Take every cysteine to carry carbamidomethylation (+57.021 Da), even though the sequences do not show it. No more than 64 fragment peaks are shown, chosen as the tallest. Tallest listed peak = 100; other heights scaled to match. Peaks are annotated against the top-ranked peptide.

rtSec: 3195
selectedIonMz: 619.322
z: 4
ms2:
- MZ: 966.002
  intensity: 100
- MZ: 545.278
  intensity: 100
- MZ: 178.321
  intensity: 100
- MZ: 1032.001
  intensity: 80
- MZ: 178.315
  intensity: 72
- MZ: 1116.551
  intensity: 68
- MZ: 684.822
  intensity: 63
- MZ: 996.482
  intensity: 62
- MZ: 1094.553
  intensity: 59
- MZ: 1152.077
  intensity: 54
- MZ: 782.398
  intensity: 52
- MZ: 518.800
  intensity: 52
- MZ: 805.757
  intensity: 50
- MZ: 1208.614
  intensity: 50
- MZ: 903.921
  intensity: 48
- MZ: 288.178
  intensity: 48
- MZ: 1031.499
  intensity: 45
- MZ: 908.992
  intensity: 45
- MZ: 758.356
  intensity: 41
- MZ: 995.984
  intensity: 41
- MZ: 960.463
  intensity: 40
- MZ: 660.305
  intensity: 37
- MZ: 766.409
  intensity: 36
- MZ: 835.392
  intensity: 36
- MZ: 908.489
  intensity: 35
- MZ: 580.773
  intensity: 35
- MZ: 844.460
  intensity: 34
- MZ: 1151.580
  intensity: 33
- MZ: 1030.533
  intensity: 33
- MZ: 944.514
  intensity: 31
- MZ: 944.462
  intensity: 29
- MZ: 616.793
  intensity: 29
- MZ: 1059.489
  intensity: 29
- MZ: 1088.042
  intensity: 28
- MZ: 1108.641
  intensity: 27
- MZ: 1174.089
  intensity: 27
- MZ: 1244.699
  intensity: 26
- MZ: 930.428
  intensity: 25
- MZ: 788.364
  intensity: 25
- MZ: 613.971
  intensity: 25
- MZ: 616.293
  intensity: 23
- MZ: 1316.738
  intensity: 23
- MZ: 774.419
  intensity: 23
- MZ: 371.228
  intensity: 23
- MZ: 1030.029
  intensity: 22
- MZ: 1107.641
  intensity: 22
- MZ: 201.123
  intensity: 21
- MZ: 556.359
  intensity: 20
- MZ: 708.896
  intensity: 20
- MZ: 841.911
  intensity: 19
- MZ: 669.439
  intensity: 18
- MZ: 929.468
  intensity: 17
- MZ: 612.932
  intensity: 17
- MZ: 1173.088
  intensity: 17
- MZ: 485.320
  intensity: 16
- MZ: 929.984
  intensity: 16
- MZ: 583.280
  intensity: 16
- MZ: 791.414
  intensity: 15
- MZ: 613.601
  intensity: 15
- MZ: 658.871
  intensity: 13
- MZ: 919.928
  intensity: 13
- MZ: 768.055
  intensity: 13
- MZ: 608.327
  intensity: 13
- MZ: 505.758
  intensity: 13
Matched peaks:
774.419 → y(15)++
485.320 → z(5)
556.359 → z(6) +A
669.439 → z(7) +L
1107.641 → z(11)
1244.699 → z(12) +H
708.896 → z(14)++ +TA
766.409 → z(15)++ +D
844.460 → z(16)++ +R
908.489 → z(18)++ +AG
966.002 → z(19)++ +D
1030.029 → z(20)++ +Q
1094.553 → z(21)++ +E
1151.580 → z(22)++ +N
768.055 → z(22)+++
288.178 → c(2) +RN
545.278 → c(4) +EQ
660.305 → c(5) +D
788.364 → c(7) +AG
944.462 → c(8) +R
1059.489 → c(9) +D
580.773 → c(10)++ +T
616.293 → c(11)++ +A
684.822 → c(12)++ +H
758.356 → c(13)++ +F
835.392 → c(15)++ +GP
903.921 → c(16)++ +H
960.463 → c(17)++ +L
995.984 → c(18)++ +A
1031.499 → c(19)++ +A
1088.042 → c(20)++ +L
1116.551 → c(21)++ +G
1173.088 → c(22)++ +L
782.398 → c(22)+++
1316.738 → z(13)+H
616.793 → c(11)++ 13C
908.992 → z(18)++ 13C
996.482 → c(18)++ 13C
1030.533 → z(20)++ 13C
1032.001 → c(19)++ 13C
1108.641 → z(11) 13C
1152.077 → z(22)++ 13C
First choice: RNEQDAGRDTAHFGPHLAALGLK - 99%
Modified residues: none; Formula: C106H168N36O33; Explained intensity: 72%; Bond coverage: 20 of 22; Neutral mass: 2473.259 Da

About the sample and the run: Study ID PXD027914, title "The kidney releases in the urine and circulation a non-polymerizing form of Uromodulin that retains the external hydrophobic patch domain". Experimental condition: organism: Homo sapiens; method: Orbitrap Fusion Lumos, trypsin digest, EThcD. The peptides come from proteins digested with trypsin. Tandem mass spectra were obtained by EThcD.